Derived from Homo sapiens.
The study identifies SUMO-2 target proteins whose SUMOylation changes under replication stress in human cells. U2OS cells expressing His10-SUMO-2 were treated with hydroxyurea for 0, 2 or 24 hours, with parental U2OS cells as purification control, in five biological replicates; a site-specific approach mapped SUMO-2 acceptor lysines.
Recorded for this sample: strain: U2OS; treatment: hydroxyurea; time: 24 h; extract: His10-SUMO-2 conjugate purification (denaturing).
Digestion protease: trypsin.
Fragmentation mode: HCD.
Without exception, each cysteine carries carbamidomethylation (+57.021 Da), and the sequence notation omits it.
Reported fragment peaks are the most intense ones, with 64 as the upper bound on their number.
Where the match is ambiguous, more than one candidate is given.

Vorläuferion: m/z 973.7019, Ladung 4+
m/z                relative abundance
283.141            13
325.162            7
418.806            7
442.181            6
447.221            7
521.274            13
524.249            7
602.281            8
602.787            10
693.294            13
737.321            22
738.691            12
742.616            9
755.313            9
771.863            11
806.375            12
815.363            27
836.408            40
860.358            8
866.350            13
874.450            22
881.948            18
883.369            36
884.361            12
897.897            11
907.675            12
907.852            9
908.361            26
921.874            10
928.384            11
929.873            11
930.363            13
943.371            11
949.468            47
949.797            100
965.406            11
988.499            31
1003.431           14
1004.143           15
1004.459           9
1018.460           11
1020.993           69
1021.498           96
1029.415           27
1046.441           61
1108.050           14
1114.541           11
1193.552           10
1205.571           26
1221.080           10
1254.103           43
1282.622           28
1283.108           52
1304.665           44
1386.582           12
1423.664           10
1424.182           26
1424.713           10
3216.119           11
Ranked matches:
  (+43.01)-HEPYGQQYPGQGPPSGQPPYGGHQPGLYPQQPNYK | 90%
Mass error: -1.1 ppm; Intensity explained: 59%; Bonds covered: 10 of 34; Protein's organism: Homo sapiens; Measured neutral mass: 3890.778 Da; Order not fixed by the main ion series: H1-Q6, P9-Q11, P14-Q17, P18-Q24, P25-Y28, P29-Q31, P32-K35
Explained peaks: y27^3 isotope 949.80; y18^2 isotope 1021.50; y18^2 1020.99; b8 1046.44; y27^3 949.47; y11 1304.67; y23^2 1254.10; y23^3 836.41; b7 883.37; y24^2 1282.62; b8-NH3 1029.42; y22^2 1205.57; y7 874.45; int. PYGQQY 737.32; b12^2 693.29; int. PGQ 283.14; y4 521.27; b7-NH3 866.35; y27^2 1423.66; b6 755.31; b7^2 442.18